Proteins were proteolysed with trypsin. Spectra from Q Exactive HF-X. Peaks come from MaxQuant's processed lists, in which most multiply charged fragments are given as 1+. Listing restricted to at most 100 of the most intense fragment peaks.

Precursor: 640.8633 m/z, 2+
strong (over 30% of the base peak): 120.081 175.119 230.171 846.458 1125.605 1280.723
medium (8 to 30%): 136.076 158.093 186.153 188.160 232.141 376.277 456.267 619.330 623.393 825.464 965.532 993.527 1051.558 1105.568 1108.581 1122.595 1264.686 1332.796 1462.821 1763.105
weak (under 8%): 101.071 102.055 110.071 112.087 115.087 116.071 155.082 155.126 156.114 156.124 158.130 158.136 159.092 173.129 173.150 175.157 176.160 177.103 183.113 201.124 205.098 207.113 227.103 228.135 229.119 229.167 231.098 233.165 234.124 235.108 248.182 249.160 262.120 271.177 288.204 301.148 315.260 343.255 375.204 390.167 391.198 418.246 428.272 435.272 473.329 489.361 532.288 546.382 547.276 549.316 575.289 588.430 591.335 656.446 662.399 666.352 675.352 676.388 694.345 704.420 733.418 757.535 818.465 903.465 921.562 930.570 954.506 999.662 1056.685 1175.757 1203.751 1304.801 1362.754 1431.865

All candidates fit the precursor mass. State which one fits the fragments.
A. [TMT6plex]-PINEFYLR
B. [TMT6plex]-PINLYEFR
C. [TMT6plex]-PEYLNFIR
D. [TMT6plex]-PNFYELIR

Choose C, [TMT6plex]-PEYLNFIR.

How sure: 99%
Interpreted peaks:
ion	m/z
tag ion	230.171
y1	175.119
parent	1280.723
immonium F	120.081
b5	846.458
b3	619.330
b2	456.267
immonium Y	136.076
y6	825.464
y1-NH3	158.093
b6	993.527
a6	965.532
y2-NH3	271.177
a3	591.335
y4-NH3	532.288
y2	288.204
a5	818.465
immonium R-NH3	112.087
a2	428.272
LNF internal	375.204
y4	549.316
y7	954.506
immonium E	102.055
y5	662.399
y3	435.272
YLN internal	391.198
y3-NH3	418.246